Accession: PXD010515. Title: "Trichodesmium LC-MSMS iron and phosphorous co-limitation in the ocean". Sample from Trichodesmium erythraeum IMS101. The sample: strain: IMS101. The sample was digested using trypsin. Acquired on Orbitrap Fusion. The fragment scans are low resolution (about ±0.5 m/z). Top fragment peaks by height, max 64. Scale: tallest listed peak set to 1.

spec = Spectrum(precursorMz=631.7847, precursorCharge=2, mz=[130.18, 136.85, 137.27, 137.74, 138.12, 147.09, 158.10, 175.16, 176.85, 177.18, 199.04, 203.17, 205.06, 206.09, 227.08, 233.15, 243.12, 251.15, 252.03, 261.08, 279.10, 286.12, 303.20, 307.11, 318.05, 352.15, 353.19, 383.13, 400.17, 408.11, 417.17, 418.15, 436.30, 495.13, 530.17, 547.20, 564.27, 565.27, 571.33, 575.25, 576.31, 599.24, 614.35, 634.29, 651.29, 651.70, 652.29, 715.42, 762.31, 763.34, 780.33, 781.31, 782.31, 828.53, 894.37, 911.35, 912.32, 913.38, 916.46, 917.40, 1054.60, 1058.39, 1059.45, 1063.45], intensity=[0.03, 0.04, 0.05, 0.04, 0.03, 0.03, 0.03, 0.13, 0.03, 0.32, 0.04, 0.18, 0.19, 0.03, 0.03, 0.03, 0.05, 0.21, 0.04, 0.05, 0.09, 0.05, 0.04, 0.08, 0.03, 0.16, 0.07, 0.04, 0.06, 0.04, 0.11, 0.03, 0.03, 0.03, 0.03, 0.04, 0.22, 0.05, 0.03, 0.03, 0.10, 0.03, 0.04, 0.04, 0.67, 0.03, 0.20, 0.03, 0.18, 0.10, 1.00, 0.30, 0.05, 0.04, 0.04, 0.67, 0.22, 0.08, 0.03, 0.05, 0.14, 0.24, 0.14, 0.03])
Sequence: GFFMESFNQR
Probability: 99%
Theoretical neutral mass: 1261.5550 Da
Precursor mass error: -0.1 ppm
Matched intensity: 68%
Cleavages seen: 8 of 9
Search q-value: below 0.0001
Peak labels: {"780.33": "y6", "651.29": "y5", "911.35": "y7", "177.18": "a2", "781.31": "y6 iso1", "1058.39": "y8", "564.27": "y4", "912.32": "y7 iso1", "205.06": "b2", "762.31": "y6-18", "352.15": "b3", "1059.45": "y8 iso1", "175.16": "y1", "417.17": "y3", "400.17": "y3-17", "565.27": "y4 iso1", "286.12": "y2-17", "547.20": "y4-17", "894.37": "y7-17", "303.20": "y2", "634.29": "y5-17", "158.10": "y1-17", "418.15": "y3 iso1"}